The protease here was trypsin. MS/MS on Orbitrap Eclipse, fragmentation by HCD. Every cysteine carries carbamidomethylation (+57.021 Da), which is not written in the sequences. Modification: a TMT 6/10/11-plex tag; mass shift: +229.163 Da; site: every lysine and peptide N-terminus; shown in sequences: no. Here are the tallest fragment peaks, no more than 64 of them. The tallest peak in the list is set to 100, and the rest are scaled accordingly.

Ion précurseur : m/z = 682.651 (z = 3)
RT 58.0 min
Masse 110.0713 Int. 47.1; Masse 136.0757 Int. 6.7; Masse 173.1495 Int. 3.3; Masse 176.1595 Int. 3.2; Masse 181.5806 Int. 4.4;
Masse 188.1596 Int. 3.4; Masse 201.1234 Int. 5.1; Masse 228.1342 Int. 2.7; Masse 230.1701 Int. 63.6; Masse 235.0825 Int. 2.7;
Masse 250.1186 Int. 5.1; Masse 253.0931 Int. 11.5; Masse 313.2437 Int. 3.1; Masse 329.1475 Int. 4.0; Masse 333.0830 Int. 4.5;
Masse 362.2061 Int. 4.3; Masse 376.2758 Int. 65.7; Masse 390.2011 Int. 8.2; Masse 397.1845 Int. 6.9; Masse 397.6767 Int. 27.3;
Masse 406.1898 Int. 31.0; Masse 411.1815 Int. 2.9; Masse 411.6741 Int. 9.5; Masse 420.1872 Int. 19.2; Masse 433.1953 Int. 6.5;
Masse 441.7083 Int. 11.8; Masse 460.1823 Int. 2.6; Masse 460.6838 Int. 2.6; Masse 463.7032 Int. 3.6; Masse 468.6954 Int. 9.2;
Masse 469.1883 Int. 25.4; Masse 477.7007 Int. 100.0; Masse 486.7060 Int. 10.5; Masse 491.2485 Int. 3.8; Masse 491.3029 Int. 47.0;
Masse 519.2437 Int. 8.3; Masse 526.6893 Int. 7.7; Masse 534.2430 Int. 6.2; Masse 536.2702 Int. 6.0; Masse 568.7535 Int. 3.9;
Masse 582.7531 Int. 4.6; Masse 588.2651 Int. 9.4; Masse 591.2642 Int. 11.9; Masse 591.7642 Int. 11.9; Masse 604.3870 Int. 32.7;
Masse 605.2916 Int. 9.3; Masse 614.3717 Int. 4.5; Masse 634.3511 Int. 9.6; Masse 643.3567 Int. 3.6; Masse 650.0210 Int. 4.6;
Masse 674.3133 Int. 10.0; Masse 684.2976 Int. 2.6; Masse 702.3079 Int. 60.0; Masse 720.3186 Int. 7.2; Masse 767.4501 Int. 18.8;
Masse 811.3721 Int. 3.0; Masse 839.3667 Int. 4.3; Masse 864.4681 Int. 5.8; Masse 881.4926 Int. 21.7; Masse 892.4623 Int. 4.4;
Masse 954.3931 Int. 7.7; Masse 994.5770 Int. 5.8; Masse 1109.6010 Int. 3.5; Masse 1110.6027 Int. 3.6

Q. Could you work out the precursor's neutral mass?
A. 2044.931 Da; that is (m/z − 1.00728) times 3.

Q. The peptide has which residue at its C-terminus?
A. Lysine (K)

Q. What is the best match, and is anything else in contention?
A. CES(ph)NHDINYIDK
Estimated probability: 99%

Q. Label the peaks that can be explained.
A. 110.0713 immonium H, 136.0757 immonium Y, 228.1342 internal-IN, 230.1701 whole tag, 253.0931 internal-HD, 362.2061 a1, 376.2758 y1, 390.2011 b1, 420.1872 b5-H3PO4^2+, 477.7007 b6-H3PO4^2+, 491.2485 a2, 491.3029 y2, 519.2437 b2, 526.6893 b6^2+, 534.2430 b7-H3PO4^2+, 588.2651 b3-H3PO4, 591.2642 b8-H3PO4^2+, 591.7642 b8-H3PO4^2+ M+1, 604.3870 y3, 702.3079 b4-H3PO4, 767.4501 y4, 839.3667 b5-H3PO4, 864.4681 y5-NH3, 881.4926 y5, 954.3931 b6-H3PO4, 994.5770 y6, 1109.6010 y7, 1110.6027 y7 M+1